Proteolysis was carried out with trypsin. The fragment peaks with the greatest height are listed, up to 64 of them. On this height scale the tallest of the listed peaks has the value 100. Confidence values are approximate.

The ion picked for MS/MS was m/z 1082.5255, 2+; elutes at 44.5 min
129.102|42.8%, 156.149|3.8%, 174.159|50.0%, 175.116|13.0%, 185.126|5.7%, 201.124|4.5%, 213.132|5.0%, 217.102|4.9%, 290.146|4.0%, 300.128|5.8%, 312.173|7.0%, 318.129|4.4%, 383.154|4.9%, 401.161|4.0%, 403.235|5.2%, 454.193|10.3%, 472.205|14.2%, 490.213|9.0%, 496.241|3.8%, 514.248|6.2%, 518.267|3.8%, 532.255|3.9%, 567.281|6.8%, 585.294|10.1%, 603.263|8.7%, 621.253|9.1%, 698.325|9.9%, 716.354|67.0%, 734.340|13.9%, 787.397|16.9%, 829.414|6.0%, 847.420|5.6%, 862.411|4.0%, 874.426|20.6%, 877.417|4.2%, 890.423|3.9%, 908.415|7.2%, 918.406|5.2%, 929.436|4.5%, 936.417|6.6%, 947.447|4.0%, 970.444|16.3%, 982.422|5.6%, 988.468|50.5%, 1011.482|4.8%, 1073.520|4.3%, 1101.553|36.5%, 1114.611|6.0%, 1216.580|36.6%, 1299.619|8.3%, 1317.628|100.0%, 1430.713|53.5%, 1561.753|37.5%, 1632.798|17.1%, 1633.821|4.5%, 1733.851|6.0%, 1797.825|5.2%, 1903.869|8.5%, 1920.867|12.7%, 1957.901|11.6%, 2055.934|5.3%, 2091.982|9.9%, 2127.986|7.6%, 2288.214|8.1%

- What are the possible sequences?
  ISETTAMITDINSAPSEIDR (confidence 99%)

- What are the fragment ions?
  {"y1": 175.116, "y2": 290.146, "y3": 403.235, "y6": 716.354, "y7": 787.397, "y8": 874.426, "y9": 988.468, "y10": 1101.553, "y11": 1216.580, "y12": 1317.628, "y13": 1430.713, "y14": 1561.753, "y16": 1733.851, "b2": 201.124, "b5": 532.255, "b7": 734.340, "b8": 847.420, "b16": 1632.798, "y9-H2O": 970.444, "y12-H2O": 1299.619, "b5-H2O": 514.248, "b6-H2O": 585.294, "b8-H2O": 829.414, "precursor-H2O++": 1073.520, "int(SET)": 318.129}

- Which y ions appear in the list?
  y1, y2, y3, y6, y7, y8, y9, y10, y11, y12, y13, y14 and y16.

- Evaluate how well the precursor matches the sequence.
  The calculated m/z is 1082.5255, so the error is 0.0 ppm.